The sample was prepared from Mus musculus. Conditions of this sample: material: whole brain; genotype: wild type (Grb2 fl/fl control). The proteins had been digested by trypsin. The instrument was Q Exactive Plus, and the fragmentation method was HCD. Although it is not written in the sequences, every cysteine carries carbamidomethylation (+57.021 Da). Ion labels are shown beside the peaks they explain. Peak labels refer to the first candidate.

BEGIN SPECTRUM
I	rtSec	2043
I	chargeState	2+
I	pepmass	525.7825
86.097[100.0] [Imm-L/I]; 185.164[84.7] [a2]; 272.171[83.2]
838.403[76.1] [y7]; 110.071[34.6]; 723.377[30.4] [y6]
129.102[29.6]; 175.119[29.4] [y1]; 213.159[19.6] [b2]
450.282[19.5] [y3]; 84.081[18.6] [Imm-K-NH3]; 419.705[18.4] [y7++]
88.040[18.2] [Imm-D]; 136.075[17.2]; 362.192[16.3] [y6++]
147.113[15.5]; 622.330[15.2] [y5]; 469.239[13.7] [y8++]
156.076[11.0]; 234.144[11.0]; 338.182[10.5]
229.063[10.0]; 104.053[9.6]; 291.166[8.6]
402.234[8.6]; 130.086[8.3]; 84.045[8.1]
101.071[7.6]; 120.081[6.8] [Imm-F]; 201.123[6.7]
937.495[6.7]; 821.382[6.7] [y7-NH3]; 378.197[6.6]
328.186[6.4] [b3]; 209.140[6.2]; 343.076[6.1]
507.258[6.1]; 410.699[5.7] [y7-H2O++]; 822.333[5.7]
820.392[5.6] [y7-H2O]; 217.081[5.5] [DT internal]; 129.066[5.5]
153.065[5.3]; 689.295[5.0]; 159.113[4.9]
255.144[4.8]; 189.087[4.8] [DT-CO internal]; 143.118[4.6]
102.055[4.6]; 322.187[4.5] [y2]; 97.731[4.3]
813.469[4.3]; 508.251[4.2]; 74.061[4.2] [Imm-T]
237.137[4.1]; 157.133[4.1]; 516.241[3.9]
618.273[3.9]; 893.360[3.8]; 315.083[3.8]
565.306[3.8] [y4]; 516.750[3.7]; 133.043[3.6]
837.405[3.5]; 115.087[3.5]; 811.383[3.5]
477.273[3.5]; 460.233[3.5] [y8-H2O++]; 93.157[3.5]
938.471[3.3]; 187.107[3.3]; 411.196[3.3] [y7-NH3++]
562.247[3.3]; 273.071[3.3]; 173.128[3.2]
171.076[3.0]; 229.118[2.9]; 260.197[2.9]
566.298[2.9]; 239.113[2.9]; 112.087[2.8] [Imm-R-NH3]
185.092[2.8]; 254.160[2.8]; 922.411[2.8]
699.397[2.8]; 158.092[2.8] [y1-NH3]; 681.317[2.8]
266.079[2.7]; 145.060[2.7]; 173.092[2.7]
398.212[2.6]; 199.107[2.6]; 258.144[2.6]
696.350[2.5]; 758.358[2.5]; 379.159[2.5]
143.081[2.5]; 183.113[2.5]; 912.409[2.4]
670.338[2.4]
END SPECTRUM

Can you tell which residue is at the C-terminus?
Arginine (R).

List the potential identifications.
LVDTGDKFR
Estimated confidence: 99%
Other possibilities: none found

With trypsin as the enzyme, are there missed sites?
1 skipped, after K7.

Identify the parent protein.
Spectrin beta chain, non-erythrocytic 1 (Sptbn1, Q62261), residues 1907 to 1915.